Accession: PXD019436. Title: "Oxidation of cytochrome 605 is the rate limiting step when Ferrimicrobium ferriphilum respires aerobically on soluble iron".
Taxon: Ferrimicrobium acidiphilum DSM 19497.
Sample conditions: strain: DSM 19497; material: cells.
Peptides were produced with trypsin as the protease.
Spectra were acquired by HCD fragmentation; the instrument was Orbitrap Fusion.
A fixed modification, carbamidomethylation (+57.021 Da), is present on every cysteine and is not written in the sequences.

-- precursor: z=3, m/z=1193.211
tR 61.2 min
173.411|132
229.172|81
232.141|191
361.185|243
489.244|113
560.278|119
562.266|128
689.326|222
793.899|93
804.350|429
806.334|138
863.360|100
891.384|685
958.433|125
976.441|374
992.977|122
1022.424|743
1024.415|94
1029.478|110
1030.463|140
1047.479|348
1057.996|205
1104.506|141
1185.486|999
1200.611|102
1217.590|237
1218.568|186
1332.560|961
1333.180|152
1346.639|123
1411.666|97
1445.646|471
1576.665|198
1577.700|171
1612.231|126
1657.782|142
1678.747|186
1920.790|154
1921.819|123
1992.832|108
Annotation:
1185.486	y_10
1332.560	y_11
1022.424	y_9
891.384	y_8
1445.646	y_12
804.350	y_7
976.441	b_10
1047.479	b_11
361.185	y_3
1217.590	b_13
689.326	y_6
1576.665	y_13
232.141	y_2
1104.506	b_12
1030.463	b_11-NH3
806.334	b_8
562.266	b_6
958.433	b_10-H2O
560.278	y_5
489.244	y_4
1029.478	b_11-H2O
863.360	b_9
Proposed sequence: ASFNAADEGLAGIQQLAGDATMLFYMSDEAQEGR, 99%
Chemical formula: C152H233N41O55S2
Intensity explained: 75%
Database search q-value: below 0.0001
From protein: 1,4-dihydroxy-2-naphthoyl-CoA synthase (menB1, A0A0D8FU93)
Residues: 227-260
Protein's organism: Ferrimicrobium acidiphilum
Order taken from the database: A1-A6, D7-E8, Q14-T21, G33-R34